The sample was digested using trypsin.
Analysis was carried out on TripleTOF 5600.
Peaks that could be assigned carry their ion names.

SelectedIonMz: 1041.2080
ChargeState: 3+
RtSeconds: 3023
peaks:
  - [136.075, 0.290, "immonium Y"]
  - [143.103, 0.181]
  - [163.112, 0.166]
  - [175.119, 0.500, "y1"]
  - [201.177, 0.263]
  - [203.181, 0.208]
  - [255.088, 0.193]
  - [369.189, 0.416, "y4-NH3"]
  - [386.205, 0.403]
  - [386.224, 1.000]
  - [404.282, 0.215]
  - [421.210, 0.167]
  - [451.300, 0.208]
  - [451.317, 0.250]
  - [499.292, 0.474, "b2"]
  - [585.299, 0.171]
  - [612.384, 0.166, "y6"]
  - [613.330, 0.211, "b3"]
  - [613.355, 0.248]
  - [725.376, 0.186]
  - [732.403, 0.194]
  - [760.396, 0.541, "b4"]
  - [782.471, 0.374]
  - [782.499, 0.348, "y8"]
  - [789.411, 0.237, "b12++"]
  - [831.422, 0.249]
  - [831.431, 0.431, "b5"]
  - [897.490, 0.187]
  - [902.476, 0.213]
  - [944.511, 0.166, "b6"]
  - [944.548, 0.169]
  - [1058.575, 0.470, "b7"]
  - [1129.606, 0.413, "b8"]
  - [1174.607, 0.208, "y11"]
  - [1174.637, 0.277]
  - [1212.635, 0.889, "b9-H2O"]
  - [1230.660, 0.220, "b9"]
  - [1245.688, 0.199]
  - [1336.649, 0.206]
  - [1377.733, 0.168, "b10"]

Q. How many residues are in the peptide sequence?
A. It has 27 residues.

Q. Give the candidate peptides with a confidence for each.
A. [+304.2054]-GHNFALNATFAEIDAANYDGLLLPGGR
Estimated confidence: 99%

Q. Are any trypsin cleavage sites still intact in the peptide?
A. Zero missed sites.

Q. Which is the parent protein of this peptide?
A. DJ-1/PfpI domain-containing protein (Ahy_A03g011231, A0A445DQ50), residues 64 to 90.